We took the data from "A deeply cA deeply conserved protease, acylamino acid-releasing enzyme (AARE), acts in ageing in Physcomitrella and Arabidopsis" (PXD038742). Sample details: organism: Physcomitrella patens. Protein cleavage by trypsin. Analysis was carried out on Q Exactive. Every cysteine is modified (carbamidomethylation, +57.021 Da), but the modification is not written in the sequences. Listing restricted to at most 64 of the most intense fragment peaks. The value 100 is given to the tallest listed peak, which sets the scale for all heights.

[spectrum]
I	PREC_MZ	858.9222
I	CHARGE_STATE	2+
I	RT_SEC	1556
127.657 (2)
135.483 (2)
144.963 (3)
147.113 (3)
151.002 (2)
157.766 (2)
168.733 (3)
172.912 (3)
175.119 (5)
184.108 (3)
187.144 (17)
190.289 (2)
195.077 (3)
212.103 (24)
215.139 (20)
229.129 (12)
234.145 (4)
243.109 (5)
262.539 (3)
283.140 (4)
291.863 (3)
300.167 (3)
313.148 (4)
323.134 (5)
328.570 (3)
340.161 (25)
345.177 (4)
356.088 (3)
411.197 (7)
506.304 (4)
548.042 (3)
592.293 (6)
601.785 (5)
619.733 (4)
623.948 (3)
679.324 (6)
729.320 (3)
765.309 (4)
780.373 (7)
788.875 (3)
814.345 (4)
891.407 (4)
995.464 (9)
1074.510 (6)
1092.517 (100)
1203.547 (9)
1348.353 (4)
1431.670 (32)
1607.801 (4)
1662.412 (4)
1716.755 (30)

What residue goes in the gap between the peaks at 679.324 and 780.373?
The gap amounts to 101.049; the matching residue is threonine (T) at residue mass 101.048.

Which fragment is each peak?
1092.517 y10 | 1431.670 y13 | 340.161 internal PNQ | 212.103 internal PN | 215.139 b2 | 187.144 a2 | 1203.547 y11-17 | 995.464 y9 | 411.197 internal APNQ | 780.373 y7 | 679.324 y6 | 1074.510 y10-18 | 592.293 y5 | 601.785 y11-18^2 | 243.109 internal NQ | 283.140 internal APN | 345.177 y3-18 | 891.407 y8-17 | 234.145 y2 | 313.148 internal QPS | 147.113 y1 | 184.108 internal PN-28

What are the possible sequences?
TLAPNQPSQTSTQESK
Est. probability: 0.99